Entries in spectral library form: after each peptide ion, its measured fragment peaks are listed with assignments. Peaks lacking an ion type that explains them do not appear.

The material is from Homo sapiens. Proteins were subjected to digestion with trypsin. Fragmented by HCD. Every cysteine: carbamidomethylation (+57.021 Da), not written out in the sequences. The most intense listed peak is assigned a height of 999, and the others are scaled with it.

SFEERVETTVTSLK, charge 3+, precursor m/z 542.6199
```text
[102.056,37] "Imm-E"
[120.081,339] "Imm-F"
[129.103,121] "y1-18"
[130.087,117] "y1-17"
[147.113,166] "y1"
[173.129,200] "internal TV-28"
[201.124,117] "internal TV"
[207.114,999] "a2"
[235.109,136] "b2"
[260.198,57] "y2"
[347.231,59] "y3"
[448.278,84] "y4"
[514.261,40] "internal EERV"
[547.348,63] "y5"
[567.334,46] "y10^2+"
[631.854,187] "y11^2+"
[648.395,39] "y6"
[649.291,31] "b5"
[687.370,147] "y12-18^2+"
[696.375,739] "y12^2+"
[749.446,60] "y7"
[769.909,76] "y13^2+"
```
Estimated confidence: confident, 99%

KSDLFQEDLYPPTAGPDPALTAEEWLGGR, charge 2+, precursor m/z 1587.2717
```text
[120.081,83] "Imm-F"
[136.076,44] "Imm-Y"
[276.133,44] "internal FQ"
[289.162,53] "y3"
[316.151,69] "internal SDL"
[331.162,53] "b3"
[367.198,36] "internal PPTA"
[373.137,63] "internal QED"
[402.247,66] "y4"
[444.246,51] "b4"
[563.318,69] "a5"
[573.303,39] "b5-18"
[588.325,158] "y5"
[591.315,89] "b5"
[717.368,99] "y6"
[719.375,77] "b6"
[846.405,36] "y7"
[848.418,54] "b7"
[917.447,91] "y8"
[945.432,45] "b8-18"
[946.421,37] "b8-17"
[963.443,185] "b8"
[967.996,40] "y19^2+"
[1018.488,68] "y9"
[1048.534,90] "a9"
[1076.526,119] "b9"
[1239.590,84] "b10"
[1299.668,999] "y12"
[1568.760,52] "y15"
[1934.956,71] "y19"
```
Estimated confidence: confident, 99%